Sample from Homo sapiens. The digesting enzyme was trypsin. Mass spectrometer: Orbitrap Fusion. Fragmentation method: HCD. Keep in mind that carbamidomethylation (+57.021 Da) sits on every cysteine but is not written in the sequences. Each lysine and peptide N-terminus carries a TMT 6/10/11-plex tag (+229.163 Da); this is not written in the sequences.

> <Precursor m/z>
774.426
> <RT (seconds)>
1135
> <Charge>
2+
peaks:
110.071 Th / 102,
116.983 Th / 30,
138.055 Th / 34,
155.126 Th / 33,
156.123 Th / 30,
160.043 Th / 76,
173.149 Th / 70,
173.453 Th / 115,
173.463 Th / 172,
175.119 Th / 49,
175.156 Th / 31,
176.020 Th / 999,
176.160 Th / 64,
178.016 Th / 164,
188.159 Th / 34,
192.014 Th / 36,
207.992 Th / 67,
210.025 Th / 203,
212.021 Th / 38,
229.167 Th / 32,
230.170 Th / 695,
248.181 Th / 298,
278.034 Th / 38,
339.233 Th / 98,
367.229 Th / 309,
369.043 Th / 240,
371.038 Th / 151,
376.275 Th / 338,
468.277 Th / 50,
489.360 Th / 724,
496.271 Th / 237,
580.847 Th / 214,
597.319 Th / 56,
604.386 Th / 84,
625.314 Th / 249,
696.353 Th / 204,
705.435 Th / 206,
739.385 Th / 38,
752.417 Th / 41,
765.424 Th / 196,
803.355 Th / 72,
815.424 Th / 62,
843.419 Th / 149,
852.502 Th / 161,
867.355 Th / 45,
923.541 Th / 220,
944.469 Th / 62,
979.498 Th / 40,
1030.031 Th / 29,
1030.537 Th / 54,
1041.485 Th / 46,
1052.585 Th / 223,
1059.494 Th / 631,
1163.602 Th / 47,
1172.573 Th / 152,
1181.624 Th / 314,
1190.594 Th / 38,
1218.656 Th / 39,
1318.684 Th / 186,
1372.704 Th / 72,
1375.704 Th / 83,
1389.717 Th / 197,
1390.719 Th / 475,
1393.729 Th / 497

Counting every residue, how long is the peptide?
Length: 9 residues.

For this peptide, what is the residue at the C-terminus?
The residue is lysine (K).

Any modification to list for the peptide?
No, there is none to report.

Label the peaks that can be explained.
376.275 = y1 +K | 489.360 = y2 +I | 604.386 = y3 +D | 705.435 = y4 +T | 852.502 = y5 +F | 923.541 = y6 +A | 1052.585 = y7 +E | 1181.624 = y8 +E | 367.229 = b1 +H | 496.271 = b2 +E | 625.314 = b3 +E | 696.353 = b4 +A | 843.419 = b5 +F | 944.469 = b6 +T | 1059.494 = b7 +D | 1172.573 = b8 +I | 1041.485 = b7-H2O | 339.233 = a1 | 468.277 = a2 | 597.319 = a3 | 815.424 = a5 | 765.424 = parent-H2O 2+ | 110.071 = imm. H | 230.170 = cleaved tag

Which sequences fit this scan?
HEEAFTDIK
Confidence in the match: 99%